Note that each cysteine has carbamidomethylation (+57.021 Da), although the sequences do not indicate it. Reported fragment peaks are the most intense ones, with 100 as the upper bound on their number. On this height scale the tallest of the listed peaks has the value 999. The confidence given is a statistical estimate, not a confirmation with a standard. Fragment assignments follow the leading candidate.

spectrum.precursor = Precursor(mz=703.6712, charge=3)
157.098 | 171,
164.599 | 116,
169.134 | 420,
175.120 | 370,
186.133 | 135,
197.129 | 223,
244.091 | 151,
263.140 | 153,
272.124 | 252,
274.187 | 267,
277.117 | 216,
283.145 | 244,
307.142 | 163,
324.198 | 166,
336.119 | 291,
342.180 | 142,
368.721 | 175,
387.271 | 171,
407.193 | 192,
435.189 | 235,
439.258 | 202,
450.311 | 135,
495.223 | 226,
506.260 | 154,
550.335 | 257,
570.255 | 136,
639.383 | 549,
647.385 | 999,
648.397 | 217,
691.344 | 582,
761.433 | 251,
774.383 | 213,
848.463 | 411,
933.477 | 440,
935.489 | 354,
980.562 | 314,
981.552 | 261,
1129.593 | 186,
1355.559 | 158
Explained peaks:
m/z 175.120: y1 +R
m/z 274.187: y2 +V
m/z 387.271: y3 +L
m/z 550.335: y4 +Y
m/z 647.385: y5 +P
m/z 324.198: y5^2+
m/z 761.433: y6 +N
m/z 848.463: y7 +S
m/z 935.489: y8 +S
m/z 157.098: b2 +VG
m/z 272.124: b3 +D
m/z 435.189: b4 +Y
m/z 407.193: a4
m/z 336.119: internal-GDY
Peptide candidates:
1) VGDYVYFENSSSNPYLVR [0.99]
Modifications: none
Molecular formula: C96H137N23O31
Error: +3.2 ppm
Explained intensity: 43%
Taxon: Homo sapiens
Order taken from the database: V1-G2, V5-S10

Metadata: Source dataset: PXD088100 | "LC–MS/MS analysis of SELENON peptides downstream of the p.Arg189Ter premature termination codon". The sample was taken from Homo sapiens. Experimental condition: strain: HEK293; material: cultured cells; genotype: expressing wild-type SELENON (FLAG-tagged); treatment: sodium selenite; dose: 1 µM; extract: FLAG immunoprecipitation, gel-separated. Digestion enzyme: trypsin. Mass spectrometer Q Exactive, fragmentation HCD.